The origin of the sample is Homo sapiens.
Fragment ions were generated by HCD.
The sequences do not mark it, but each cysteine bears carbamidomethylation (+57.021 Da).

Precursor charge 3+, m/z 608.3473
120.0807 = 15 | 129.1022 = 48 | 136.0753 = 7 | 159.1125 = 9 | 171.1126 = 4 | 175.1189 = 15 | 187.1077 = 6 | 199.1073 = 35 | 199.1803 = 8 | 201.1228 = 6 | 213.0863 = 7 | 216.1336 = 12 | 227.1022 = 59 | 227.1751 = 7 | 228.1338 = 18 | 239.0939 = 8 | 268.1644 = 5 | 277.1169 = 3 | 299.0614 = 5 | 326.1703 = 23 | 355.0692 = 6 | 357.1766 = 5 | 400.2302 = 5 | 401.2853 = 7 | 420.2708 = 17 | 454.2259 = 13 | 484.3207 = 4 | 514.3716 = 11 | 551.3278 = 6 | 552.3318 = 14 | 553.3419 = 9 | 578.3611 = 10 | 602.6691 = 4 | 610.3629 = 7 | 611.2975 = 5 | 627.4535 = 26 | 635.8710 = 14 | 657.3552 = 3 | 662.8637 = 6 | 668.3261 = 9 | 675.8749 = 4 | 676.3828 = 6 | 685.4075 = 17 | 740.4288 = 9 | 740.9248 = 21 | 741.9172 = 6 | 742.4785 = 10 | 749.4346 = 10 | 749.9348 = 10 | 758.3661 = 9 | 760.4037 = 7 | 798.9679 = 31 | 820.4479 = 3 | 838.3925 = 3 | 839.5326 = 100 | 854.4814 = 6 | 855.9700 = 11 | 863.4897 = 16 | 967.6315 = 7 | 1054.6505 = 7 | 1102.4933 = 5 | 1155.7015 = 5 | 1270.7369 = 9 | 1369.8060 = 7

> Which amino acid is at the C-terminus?
Arginine [R].

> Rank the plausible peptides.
{"PEVQVDTSKPDILILR": "confident, 99%"}

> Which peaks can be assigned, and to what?
175.12 is y1; 401.29 is y3; 514.37 is y4; 627.45 is y5; 742.48 is y6; 839.53 is y7; 420.27 is y7²⁺; 967.63 is y8; 484.32 is y8²⁺; 1054.65 is y9; 1155.70 is y10; 578.36 is y10²⁺; 1270.74 is y11; 635.87 is y11²⁺; 1369.81 is y12; 685.41 is y12²⁺; 749.43 is y13²⁺; 798.97 is y14²⁺; 863.49 is y15²⁺; 227.10 is b2; 326.17 is b3; 454.23 is b4; 668.33 is b6; 740.43 is y13-H2O²⁺; 740.92 is y13-NH3²⁺; 854.48 is y15-H2O²⁺; 838.39 is b8-H2O; 199.11 is a2; 602.67 is prec-NH3³⁺; 199.18 is internal-IL-CO; 213.09 is internal-PD; 216.13 is internal-SK; 227.18 is internal-IL; 228.13 is internal-VQ; 357.18 is internal-EVQ; 749.93 is y13²⁺ iso1

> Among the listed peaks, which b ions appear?
b2, b3, b4 and b6.

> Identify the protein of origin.
Glypican-4 (GPC4, O75487), residues 448 to 463.

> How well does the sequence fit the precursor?
The m/z should be 608.3473 in theory, so the error is 0.0 ppm.

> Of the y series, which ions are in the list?
y1, y3, y4, y5, y6, y7, y8, y9, y10, y11, y12, y13, y14 and y15.